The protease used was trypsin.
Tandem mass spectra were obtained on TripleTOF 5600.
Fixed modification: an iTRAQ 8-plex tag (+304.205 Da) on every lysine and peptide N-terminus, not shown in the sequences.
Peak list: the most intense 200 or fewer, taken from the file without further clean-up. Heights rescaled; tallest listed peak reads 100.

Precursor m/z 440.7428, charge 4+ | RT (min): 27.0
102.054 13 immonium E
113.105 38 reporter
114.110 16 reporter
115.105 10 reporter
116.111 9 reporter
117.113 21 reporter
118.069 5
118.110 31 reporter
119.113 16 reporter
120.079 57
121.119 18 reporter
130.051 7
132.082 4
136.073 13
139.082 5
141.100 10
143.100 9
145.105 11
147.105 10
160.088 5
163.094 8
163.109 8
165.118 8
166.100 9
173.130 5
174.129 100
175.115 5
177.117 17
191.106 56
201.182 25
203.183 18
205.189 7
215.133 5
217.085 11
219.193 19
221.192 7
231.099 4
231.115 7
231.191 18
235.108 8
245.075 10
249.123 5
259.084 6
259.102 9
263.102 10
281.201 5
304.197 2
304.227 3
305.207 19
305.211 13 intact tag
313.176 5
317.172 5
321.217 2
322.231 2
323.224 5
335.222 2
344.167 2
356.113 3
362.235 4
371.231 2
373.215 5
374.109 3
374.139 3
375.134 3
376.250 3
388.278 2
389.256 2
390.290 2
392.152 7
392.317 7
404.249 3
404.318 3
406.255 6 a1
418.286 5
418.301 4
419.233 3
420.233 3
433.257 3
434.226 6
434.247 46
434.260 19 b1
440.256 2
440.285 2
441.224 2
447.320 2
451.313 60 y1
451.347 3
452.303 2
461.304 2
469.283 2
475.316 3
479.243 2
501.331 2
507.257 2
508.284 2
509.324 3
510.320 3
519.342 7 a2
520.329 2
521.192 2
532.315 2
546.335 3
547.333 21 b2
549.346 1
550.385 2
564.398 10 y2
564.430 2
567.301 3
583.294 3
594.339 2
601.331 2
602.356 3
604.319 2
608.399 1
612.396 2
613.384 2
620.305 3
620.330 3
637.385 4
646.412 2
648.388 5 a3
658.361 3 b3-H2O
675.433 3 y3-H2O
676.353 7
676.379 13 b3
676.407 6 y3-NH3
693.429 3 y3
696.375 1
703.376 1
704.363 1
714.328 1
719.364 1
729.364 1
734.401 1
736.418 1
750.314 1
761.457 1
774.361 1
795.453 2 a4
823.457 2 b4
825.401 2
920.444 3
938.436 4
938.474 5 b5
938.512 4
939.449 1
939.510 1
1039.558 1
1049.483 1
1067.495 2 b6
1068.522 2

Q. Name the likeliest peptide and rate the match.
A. ELEFDEELK
Confidence: secure
Alternatives: none

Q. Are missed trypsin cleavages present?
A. Missed cleavages: none.